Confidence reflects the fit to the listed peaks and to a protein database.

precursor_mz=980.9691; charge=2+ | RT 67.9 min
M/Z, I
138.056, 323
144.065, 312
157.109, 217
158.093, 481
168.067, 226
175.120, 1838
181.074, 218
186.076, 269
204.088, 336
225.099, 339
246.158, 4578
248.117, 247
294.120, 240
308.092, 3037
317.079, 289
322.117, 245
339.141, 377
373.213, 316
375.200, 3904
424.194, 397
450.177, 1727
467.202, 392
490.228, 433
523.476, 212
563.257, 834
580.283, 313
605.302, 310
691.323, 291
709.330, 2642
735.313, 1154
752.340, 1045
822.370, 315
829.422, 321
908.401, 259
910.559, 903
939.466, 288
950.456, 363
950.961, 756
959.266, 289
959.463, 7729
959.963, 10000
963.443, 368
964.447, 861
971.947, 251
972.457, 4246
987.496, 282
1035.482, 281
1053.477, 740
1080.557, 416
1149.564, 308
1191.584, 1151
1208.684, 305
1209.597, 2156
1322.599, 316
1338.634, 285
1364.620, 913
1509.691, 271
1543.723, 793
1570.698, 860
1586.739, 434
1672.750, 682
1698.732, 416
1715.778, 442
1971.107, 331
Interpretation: [+43.0058]-HSAQIGDESFSIRDEAR, good
Modified residues: carbamylation on the N-terminus
Formula: C80H125N27O31
Theoretical neutral mass: 1959.9035 Da
Bond coverage: 10 of 16
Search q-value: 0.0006
Ions assigned:
y1-H2O: 157.109
y1-NH3: 158.093
y1: 175.120
b1: 181.074
y2: 246.158
b3: 339.141
y3: 375.200
b4-NH3: 450.177
b4: 467.202
y4: 490.228
b5-NH3: 563.257
b5: 580.283
y10 2+: 605.302
y12 2+: 691.323
b7-NH3: 735.313
b7: 752.340
y7-NH3: 829.422
precursor-H2O 2+: 971.947
precursor-NH3 2+: 972.457
y9: 1080.557
y10-H2O: 1191.584
y10: 1209.597
y12-NH3: 1364.620
b14: 1586.739
b15-NH3: 1698.732
b15: 1715.778

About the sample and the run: The study's record names Ixodes scapularis and Oryctolagus cuniculus. The sample: extract: urea protein extract, trypsin digest. Enzyme: trypsin. Note that the instrument was Q Exactive HF.